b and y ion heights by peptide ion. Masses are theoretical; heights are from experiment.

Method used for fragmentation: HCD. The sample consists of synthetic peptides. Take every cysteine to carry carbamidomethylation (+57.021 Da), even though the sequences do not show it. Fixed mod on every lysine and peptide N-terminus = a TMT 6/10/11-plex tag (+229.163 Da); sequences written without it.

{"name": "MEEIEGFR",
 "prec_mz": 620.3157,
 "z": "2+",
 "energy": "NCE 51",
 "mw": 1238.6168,
 "peakList": [[175.119, 91, "y1"], [322.187, 7, "y2"], [361.211, 47, "b1"], [379.209, 39, "y3"], [490.253, 93, "b2"], [508.251, 5, "y4"], [619.296, 100, "b3"], [621.336, 10, "y5"], [732.380, 12, "b4"], [750.378, 3, "y6"], [861.423, 5, "b5"], [879.421, 1, "y7"], [918.444, 1, "b6"]]}

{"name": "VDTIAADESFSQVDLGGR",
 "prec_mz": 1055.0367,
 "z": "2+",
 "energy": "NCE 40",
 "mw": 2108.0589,
 "peakList": [[175.119, 19, "y1"], [232.140, 4, "y2"], [289.162, 11, "y3"], [329.239, 23, "b1"], [402.246, 100, "y4"], [444.266, 76, "b2"], [517.273, 4, "y5"], [545.313, 46, "b3"], [616.341, 4, "y6"], [658.397, 30, "b4"], [729.434, 26, "b5"], [744.400, 4, "y7"], [800.472, 12, "b6"], [831.432, 6, "y8"], [915.498, 24, "b7"], [978.500, 5, "y9"], [1044.541, 9, "b8"], [1065.532, 13, "y10"], [1131.573, 8, "b9"], [1194.575, 25, "y11"], [1278.641, 2, "b10"], [1309.602, 6, "y12"], [1365.674, 2, "b11"], [1380.639, 6, "y13"], [1451.676, 10, "y14"], [1493.732, 1, "b12"], [1564.760, 3, "y15"], [1665.808, 8, "y16"], [1780.835, 3, "y17"]]}

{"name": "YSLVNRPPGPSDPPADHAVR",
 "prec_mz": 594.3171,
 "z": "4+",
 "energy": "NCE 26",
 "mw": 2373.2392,
 "peakList": [[241.645, 1, "y4^2+"], [383.204, 6, "y7^2+"], [431.730, 100, "y8^2+"], [481.785, 2, "b6^2+"], [482.283, 3, "y4"], [593.350, 2, "b3"], [597.310, 1, "y5"], [607.348, 1, "b9^2+"], [668.347, 2, "y6"], [699.391, 1, "b11^2+"], [756.904, 86, "b12^2+"], [765.400, 4, "y7"], [805.430, 2, "b13^2+"]]}

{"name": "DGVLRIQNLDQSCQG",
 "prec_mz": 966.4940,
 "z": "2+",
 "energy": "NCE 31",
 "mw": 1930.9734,
 "peakList": [[204.098, 10, "y2"], [345.197, 30, "b1"], [364.129, 11, "y3"], [402.219, 3, "b2"], [451.161, 4, "y4"], [501.287, 8, "b3"], [506.311, 2, "b7^2+"], [563.333, 6, "b8^2+"], [579.219, 5, "y5"], [614.371, 5, "b4"], [619.875, 6, "b9^2+"], [677.388, 100, "b10^2+"], [694.246, 1, "y6"], [741.417, 15, "b11^2+"], [770.472, 5, "b5"], [784.933, 11, "b12^2+"], [864.949, 15, "b13^2+"], [928.978, 21, "b14^2+"], [1011.615, 5, "b7"], [1125.658, 2, "b8"], [1238.742, 3, "b9"], [1318.617, 2, "y11"], [1353.769, 11, "b10"], [1431.701, 2, "y12"], [1481.827, 4, "b11"], [1568.859, 2, "b12"], [1587.791, 6, "y14"]]}

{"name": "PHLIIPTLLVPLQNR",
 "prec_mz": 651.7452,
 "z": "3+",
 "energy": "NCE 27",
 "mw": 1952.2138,
 "peakList": [[289.187, 10, "b3^2+"], [314.182, 19, "y5^2+"], [345.729, 27, "b4^2+"], [363.716, 5, "y6^2+"], [402.271, 24, "b5^2+"], [417.220, 2, "y3"], [450.797, 3, "b6^2+"], [464.282, 3, "b2"], [501.321, 15, "b7^2+"], [530.305, 2, "y4"], [557.863, 38, "b8^2+"], [575.851, 16, "y10^2+"], [577.366, 7, "b3"], [614.405, 29, "b9^2+"], [627.357, 100, "y5"], [632.393, 4, "y11^2+"], [663.939, 3, "b10^2+"], [690.450, 18, "b4"], [726.426, 20, "y6"], [803.534, 39, "b5"], [839.510, 14, "y7"], [952.594, 4, "y8"], [1001.635, 1, "b7"], [1053.641, 2, "y9"], [1114.719, 2, "b8"], [1150.694, 13, "y10"], [1227.803, 2, "b9"], [1326.871, 1, "b10"]]}

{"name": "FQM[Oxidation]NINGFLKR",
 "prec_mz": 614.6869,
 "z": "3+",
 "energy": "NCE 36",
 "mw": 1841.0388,
 "peakList": [[175.119, 100, "y1"], [323.234, 10, "y3^2+"], [377.239, 48, "b1"], [396.768, 10, "y4^2+"], [425.279, 15, "y5^2+"], [482.301, 10, "y6^2+"], [505.297, 58, "b2"], [538.843, 12, "y7^2+"], [595.864, 25, "y8^2+"], [645.461, 8, "y3"], [766.376, 22, "b4"], [834.471, 18, "b10^2+"], [849.551, 20, "y5"], [963.594, 38, "y6"], [1190.721, 10, "y8"], [1197.592, 8, "b8"], [1465.815, 18, "y10"]]}